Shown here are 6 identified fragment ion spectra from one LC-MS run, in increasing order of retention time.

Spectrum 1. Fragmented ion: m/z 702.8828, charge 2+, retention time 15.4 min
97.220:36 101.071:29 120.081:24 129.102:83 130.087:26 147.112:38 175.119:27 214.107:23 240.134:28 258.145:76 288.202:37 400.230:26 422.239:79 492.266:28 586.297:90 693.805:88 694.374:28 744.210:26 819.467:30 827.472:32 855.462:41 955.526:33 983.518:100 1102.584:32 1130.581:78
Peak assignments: 147.112 (y1 +K), 422.239 (y3 +FQ), 819.467 (y7), 400.230 (b3 +RKD), 586.297 (b5 +AD), 855.462 (b8 +IGV), 983.518 (b9 +Q), 492.266 (b9++), 1130.581 (b10 +F), 129.102 (y1-H2O), 130.087 (y1-NH3), 258.145 (y2-NH3), 827.472 (a8), 955.526 (a9), 694.374 (p-NH3++), 101.071 (imm(Q)), 120.081 (imm(F))
Peptide: RKDADIGVQFQK
Probability correct: 99%
Other candidates: -
Precursor error: -0.8 ppm
Protein match: Tol-pal system protein YbgF (ygbF, Q1D227)
Protein's organism: Myxococcus xanthus

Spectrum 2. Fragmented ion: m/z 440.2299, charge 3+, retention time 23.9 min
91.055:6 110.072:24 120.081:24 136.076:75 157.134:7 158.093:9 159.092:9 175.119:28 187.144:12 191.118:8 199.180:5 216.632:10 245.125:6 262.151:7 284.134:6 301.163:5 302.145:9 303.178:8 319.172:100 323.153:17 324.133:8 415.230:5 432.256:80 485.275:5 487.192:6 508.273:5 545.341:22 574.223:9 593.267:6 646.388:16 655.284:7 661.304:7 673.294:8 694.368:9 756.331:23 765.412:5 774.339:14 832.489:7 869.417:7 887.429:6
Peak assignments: 175.119 (y1 +R), 262.151 (y2 +S), 319.172 (y3 +G), 432.256 (y4 +L), 216.632 (y4++), 545.341 (y5 +L), 646.388 (y6 +T), 832.489 (y8 +SV), 485.275 (y9++ +H), 487.192 (b4), 574.223 (b5 +S), 673.294 (b6 +V), 774.339 (b7 +T), 887.429 (b8 +L), 158.093 (y1-NH3), 245.125 (y2-NH3), 301.163 (y3-H2O), 302.145 (y3-NH3), 415.230 (y4-NH3), 655.284 (b6-H2O), 756.331 (b7-H2O), 869.417 (b8-H2O), 324.133 (int GEH), 110.072 (imm(H)), 136.076 (imm(Y))
Peptide: YGEHSVTLLGSR
Probability correct: 99%
Other candidates: -
Precursor error: +0.1 ppm
Protein match: Lipoprotein (MXAN_2903, Q1D8A9)
Protein's organism: Myxococcus xanthus

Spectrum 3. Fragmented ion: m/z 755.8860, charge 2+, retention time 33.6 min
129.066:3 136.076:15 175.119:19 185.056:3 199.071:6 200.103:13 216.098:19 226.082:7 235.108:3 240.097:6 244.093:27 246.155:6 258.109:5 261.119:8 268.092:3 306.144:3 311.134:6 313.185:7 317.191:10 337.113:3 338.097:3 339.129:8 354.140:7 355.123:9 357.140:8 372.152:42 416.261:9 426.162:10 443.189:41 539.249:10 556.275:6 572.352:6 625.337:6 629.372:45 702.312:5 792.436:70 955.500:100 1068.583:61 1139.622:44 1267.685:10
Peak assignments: 175.119 (y1 +R), 246.155 (y2 +A), 317.191 (y3 +A), 416.261 (y4 +V), 572.352 (y6 +GV), 629.372 (y7 +G), 792.436 (y8 +Y), 955.500 (y9 +Y), 1068.583 (y10 +L), 1139.622 (y11 +A), 1267.685 (y12 +Q), 244.093 (b2 +NE), 372.152 (b3 +Q), 443.189 (b4 +A), 556.275 (b5 +L), 226.082 (b2-H2O), 354.140 (b3-H2O), 355.123 (b3-NH3), 426.162 (b4-NH3), 539.249 (b5-NH3), 702.312 (b6-NH3), 216.098 (a2), 200.103 (int QA), 240.097 (int EQ-H2O), 258.109 (int EQ), 313.185 (int QAL), 136.076 (imm(Y))
Peptide: NEQALYYGGVVAAR
Probability correct: 99%
Other candidates: -
Precursor error: -0.1 ppm
Protein match: Lipoprotein (MXAN_4344, Q1D4A6)
Protein's organism: Myxococcus xanthus

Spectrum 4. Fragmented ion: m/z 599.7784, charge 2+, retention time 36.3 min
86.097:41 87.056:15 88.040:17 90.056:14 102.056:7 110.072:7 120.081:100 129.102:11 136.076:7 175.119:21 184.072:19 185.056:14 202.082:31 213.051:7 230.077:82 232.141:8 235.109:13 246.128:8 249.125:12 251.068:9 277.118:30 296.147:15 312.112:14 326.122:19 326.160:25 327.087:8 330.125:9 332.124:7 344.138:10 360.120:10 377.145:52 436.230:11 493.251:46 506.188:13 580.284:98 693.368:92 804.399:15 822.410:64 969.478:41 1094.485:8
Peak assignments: 175.119 (y1 +R), 232.141 (y2 +G), 436.230 (y4 +GF), 493.251 (y5 +G), 580.284 (y6 +S), 693.368 (y7 +L), 822.410 (y8 +E), 969.478 (y9 +F), 230.077 (b2 +ND), 377.145 (b3 +F), 506.188 (b4 +E), 804.399 (y8-H2O), 213.051 (b2-NH3), 360.120 (b3-NH3), 87.056 (a1), 202.082 (a2), 249.125 (int FE-CO), 277.118 (int FE), 86.097 (imm(L/I)), 88.040 (imm(D)), 102.056 (imm(E)), 120.081 (imm(F))
Peptide: NDFELSGGFGR
Probability correct: 99%
Other candidates: -
Precursor error: +0.7 ppm
Protein match: Lipoprotein (MXAN_4344, Q1D4A6)
Protein's organism: Myxococcus xanthus

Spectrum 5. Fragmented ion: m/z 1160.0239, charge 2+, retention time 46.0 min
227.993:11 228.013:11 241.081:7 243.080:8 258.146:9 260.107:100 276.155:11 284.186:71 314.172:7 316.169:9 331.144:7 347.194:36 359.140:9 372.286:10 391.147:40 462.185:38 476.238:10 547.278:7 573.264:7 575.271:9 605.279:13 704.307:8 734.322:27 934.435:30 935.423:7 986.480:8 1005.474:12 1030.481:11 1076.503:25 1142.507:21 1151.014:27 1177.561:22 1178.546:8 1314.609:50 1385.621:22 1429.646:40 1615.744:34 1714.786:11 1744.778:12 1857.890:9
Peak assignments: 276.155 (y2 +EK), 347.194 (y3 +A), 476.238 (y4 +E), 605.279 (y5 +E), 734.322 (y6 +E), 934.435 (y8 +SI), 1005.474 (y9 +A), 1076.503 (y10 +A), 1177.561 (y11 +T), 1314.609 (y12 +H), 1429.646 (y13 +D), 1615.744 (y15 +SV), 1744.778 (y16 +E), 1857.890 (y17 +L), 1030.481 (y19++ +MA), 260.107 (b2 +MQ), 391.147 (b3 +M), 462.185 (b4 +A), 575.271 (b5 +L), 704.307 (b6 +E), 1142.507 (b10), 1385.621 (b13 +TAA), 1714.786 (b16 +SIE), 258.146 (y2-H2O), 243.080 (b2-NH3), 547.278 (a5), 1151.014 (p-H2O++), 314.172 (int ALE), 316.169 (int MAL), 331.144 (int QMA)
Peptide: MQMALESVDHTAASIEEEAEK
Probability correct: 99%
Other candidates: -
Precursor error: -3.2 ppm
Protein match: PspA/IM30 family protein (MXAN_5703, Q1D0I2)
Protein's organism: Myxococcus xanthus

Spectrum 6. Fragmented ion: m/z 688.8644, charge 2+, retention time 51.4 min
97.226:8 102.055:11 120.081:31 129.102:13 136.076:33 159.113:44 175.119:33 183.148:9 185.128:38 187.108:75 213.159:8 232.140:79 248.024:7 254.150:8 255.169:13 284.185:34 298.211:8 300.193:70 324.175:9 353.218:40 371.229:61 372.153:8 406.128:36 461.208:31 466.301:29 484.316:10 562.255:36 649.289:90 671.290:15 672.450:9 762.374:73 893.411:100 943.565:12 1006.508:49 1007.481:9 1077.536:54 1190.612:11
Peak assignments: 175.119 (y1 +R), 232.140 (y2 +G), 461.208 (y5 +GGD), 562.255 (y6 +T), 649.289 (y7 +S), 762.374 (y8 +L), 893.411 (y9 +M), 1006.508 (y10 +L), 1077.536 (y11 +A), 1190.612 (y12 +I), 187.108 (b2 +SV), 300.193 (b3 +I), 371.229 (b4 +A), 484.316 (b5 +L), 353.218 (b4-H2O), 466.301 (b5-H2O), 159.113 (a2), 185.128 (int IA), 213.159 (int VI), 298.211 (int IAL)
Peptide: SVIALMLSTGGDGR
Probability correct: 99%
Other candidates: -
Precursor error: +0.9 ppm
Protein match: TPR domain protein (MXAN_6052, Q1CZI6)
Protein's organism: Myxococcus xanthus

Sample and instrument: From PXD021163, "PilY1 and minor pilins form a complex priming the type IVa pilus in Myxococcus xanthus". The sample comes from Myxococcus xanthus DK 1622. The sample: strain: DK1622 derivative. Protease for the digest: trypsin. Tandem mass spectra were obtained on Q Exactive.